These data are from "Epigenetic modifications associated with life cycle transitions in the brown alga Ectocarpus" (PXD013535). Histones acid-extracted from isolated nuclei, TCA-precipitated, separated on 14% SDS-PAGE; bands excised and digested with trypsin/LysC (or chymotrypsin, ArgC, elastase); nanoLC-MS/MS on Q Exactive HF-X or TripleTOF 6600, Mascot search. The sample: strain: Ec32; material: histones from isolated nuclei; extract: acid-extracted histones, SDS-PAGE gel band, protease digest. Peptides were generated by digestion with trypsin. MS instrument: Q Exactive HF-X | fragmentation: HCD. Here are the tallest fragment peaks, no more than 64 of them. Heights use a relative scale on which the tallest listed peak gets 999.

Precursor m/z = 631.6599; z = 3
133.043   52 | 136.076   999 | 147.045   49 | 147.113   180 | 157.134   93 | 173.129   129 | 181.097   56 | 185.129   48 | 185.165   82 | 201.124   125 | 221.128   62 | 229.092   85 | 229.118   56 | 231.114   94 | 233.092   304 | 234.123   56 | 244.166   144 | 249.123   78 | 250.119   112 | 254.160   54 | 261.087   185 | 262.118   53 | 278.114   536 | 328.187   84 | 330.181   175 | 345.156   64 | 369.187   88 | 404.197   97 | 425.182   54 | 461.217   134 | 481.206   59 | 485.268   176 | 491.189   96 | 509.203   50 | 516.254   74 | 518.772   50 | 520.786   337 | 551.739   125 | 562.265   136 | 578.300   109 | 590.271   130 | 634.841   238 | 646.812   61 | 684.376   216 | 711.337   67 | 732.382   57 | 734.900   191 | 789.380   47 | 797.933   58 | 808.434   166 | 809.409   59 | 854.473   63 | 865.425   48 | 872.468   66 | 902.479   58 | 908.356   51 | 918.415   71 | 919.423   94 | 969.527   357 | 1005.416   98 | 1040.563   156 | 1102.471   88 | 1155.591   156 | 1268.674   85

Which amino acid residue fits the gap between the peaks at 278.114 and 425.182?
The gap comes to 147.068. The residue that fits is phenylalanine (F), residue mass 147.068.

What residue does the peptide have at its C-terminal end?
Lysine, written K.

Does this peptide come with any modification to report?
No, nothing to report.

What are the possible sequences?
1. YNFTVIDAPGHRDFIK (very high, 99%)

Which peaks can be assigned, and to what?
Imm-Y 136.08, y1 147.11, int TV-CO 173.13, int TV 201.12, int FT-CO 221.13, int ID 229.12, int FT-H2O 231.11, int NF-CO 234.12, int FT 249.12, a2 250.12, b2-NH3 261.09, int NF 262.12, b2 278.11, int VID 328.19, b3 425.18, y8(2+) 485.27, b4-NH3 509.20, y9(2+) 520.79, y10(2+) 578.30, y11(2+) 634.84, y12(2+) 684.38, y13(2+) 734.90, y14(2+) 808.43, b15-NH3(2+) 865.43, y7 872.47, y8 969.53, y9 1040.56, y10 1155.59, y11 1268.67

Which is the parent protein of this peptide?
Elongation factor 1-alpha (EEF1A2, D7FZS6), residues 85 to 100.

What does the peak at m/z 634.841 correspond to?
m/z 634.841 is due to y11(2+), that is, the last 11 residues (IDAPGHRDFIK), charge 2+.

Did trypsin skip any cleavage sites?
Yes, 1; the enzyme did not cut after R12.